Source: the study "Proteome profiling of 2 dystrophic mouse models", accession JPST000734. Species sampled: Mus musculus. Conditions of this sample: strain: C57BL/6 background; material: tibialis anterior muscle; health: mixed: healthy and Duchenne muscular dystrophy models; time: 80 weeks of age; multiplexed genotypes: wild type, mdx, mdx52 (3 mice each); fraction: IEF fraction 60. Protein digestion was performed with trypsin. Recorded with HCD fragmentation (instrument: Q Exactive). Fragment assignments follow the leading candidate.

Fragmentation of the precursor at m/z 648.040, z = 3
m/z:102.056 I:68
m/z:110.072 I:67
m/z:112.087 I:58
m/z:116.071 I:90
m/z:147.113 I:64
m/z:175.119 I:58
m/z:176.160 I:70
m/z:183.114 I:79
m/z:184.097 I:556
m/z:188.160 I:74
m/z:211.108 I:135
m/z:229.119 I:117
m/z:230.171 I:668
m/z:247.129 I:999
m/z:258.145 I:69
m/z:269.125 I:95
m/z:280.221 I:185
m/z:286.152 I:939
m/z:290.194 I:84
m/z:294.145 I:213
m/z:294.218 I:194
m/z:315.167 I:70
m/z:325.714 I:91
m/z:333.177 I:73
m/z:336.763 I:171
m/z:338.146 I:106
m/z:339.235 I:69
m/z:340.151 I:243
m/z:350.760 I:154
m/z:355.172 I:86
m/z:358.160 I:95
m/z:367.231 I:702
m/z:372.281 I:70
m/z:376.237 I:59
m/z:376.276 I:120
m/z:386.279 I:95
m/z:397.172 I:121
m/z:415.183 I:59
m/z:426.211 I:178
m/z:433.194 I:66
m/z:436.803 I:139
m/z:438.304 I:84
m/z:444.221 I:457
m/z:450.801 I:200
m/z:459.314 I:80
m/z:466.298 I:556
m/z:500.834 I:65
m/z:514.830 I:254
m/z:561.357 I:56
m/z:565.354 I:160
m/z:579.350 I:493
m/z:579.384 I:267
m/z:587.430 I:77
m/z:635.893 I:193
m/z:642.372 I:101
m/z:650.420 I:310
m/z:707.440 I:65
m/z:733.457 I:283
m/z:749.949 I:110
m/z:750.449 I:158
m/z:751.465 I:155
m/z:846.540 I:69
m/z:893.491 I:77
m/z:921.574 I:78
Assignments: 175.12 = y1 +R, 286.15 = y2 +E[-18.0106], 444.22 = y4 +AS, 587.43 = b1 +[+229.1629]-K[+229.1629], 294.22 = b1(2+), 350.76 = b2(2+) +I, 386.28 = b3(2+) +A, 450.80 = b4(2+) +E, 514.83 = b5(2+) +Q, 579.35 = b6(2+) +E, 635.89 = b7(2+) +L, 749.95 = b9(2+) +LD, 269.13 = y2-NH3, 355.17 = y3-H2O, 426.21 = y4-H2O, 102.06 = immonium E, 112.09 = immonium R-NH3, 230.17 = whole tag, 750.45 = b9(2+) 13C
Sequence: [+229.1629]-K[+229.1629]IAEQELLDASE[-18.0106]R
Confidence: favoured, 65%
Also possible: [+229.1629]-K[+229.1629]IAEQELLDAS[-18.0106]ER - outside chance, 20%
Precursor neutral mass: 1941.098 Da